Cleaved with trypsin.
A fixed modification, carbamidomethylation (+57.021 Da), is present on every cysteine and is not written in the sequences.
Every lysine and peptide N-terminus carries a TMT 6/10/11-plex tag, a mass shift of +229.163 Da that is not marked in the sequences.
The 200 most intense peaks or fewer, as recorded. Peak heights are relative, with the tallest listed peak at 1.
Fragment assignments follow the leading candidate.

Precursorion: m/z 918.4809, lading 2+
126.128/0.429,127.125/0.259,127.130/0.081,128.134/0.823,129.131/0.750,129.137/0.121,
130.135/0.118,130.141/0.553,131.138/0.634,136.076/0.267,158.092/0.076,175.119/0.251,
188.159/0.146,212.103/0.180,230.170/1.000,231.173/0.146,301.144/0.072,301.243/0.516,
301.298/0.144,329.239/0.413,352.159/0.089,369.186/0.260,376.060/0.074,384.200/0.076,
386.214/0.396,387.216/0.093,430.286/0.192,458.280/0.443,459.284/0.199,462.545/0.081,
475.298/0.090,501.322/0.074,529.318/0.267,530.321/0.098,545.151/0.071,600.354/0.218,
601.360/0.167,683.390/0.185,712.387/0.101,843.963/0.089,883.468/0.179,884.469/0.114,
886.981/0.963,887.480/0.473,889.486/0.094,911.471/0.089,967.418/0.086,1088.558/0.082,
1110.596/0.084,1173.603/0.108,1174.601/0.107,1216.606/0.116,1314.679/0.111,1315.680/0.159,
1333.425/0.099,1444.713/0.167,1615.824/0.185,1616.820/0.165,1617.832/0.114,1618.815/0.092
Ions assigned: reporter ion at 126.128, reporter ion at 127.125, reporter ion at 127.130, reporter ion at 128.134, reporter ion at 129.131, reporter ion at 129.137, reporter ion at 130.135, reporter ion at 130.141, reporter ion at 131.138, imm(Y) at 136.076, y1-NH3 at 158.092, y1 at 175.119, int PN at 212.103, whole tag at 230.170, whole tag isotope at 231.173, a1 at 301.243, b1 at 329.239, y3-NH3 at 369.186, y3 at 386.214, y3 isotope at 387.216, a2 at 430.286, b2 at 458.280, b2 isotope at 459.284, a3 at 501.322, b3 at 529.318, b3 isotope at 530.321, b4 at 600.354, b4 isotope at 601.360, b5-CH4SO at 683.390, b7-CH4SO at 883.468, b7-CH4SO isotope at 884.469, y7 at 889.486, b9-CH4SO at 1110.596, y12-CH4SO at 1314.679, y12-CH4SO isotope at 1315.680
Top candidate: VEAAM(ox)AELNYIPNR
Probability: 0.99
PTMs: oxidation on M5 | Molecular formula: C77[13C]4H131N20[15N]O25S | Calculated mass: 1834.9450 Da | Precursor mass error: +1.2 ppm | Intensity explained: 72% | Cleavages seen: 7 of 13 | Order not fixed by the main ion series: M5-E7, L8-I11, P12-N13